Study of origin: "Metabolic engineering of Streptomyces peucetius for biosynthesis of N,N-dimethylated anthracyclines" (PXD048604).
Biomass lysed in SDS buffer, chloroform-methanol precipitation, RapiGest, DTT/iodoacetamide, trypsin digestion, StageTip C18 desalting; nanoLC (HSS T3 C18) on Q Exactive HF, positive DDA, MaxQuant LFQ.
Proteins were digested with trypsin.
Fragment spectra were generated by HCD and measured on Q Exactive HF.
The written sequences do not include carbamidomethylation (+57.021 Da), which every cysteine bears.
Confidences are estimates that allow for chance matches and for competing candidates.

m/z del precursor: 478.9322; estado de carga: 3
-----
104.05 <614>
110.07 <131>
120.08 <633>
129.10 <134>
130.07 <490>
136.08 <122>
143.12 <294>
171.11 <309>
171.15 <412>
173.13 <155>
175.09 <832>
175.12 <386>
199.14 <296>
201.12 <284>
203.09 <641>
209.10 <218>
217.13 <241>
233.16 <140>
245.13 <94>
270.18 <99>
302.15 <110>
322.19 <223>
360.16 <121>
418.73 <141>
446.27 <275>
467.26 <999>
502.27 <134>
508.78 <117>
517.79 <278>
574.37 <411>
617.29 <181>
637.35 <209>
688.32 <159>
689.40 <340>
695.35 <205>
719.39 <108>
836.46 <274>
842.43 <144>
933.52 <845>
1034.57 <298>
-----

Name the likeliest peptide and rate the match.
MAVVTPFDKSALR
Posterior probability: 0.99

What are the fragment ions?
y1 175.12
y4 446.27
y5 574.37
y6 689.40
y7 836.46
y7^2 418.73
y8 933.52
y8^2 467.26
y9 1034.57
y9^2 517.79
b2 203.09
b3 302.15
b5 502.27
y9-H2O^2 508.78
a2 175.09
internal-AV-CO 143.12
internal-AV 171.11
internal-VV-CO 171.15
internal-VT-CO 173.13
internal-VV 199.14
internal-VT 201.12
internal-PF-CO 217.13
internal-PF 245.13
internal-AVV 270.18
internal-PFD 360.16
imm(M) 104.05
imm(F) 120.08

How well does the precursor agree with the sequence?
Against the calculated m/z of 478.9306, the error is +3.3 ppm.

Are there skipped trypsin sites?
The chain stayed uncut after K9, which makes 1.

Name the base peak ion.
The peak at m/z 467.26 comes from y8^2, that is, the last 8 residues (PFDKSALR), charge 2+.